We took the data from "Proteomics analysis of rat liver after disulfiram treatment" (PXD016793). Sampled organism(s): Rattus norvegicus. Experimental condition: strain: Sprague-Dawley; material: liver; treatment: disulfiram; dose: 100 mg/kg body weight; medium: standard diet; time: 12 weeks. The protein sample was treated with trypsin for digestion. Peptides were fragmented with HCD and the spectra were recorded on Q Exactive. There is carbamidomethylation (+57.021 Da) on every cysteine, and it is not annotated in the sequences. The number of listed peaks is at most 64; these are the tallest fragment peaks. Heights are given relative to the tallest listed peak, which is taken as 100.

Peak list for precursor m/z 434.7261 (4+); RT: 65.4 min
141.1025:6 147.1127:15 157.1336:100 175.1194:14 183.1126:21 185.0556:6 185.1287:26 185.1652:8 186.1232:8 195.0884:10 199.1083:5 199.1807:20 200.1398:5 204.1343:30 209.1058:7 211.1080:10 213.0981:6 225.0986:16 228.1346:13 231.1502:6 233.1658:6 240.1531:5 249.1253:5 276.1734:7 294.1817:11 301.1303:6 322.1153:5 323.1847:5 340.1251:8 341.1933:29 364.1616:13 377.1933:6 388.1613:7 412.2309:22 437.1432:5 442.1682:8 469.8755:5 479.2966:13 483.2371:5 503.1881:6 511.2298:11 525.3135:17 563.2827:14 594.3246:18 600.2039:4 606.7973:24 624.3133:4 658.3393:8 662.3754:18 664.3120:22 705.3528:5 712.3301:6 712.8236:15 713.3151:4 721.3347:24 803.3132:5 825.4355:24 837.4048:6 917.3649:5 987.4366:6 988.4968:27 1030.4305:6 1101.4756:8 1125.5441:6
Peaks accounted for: 147.1127 y1; 240.1531 y4 2+; 276.1734 b2; 294.1817 y2; 479.2966 y4; 594.3246 y5; 705.3528 y6-H2O; 837.4048 y7; 1125.5441 b9-NH3
Suggested sequence: FKPEHFLNEN(+0.98)GKFK (prob. 85%)
PTMs: deamidation on N10 | Formula: C82H118N20O22 | Mass error: +1.3 ppm | Species: Rattus norvegicus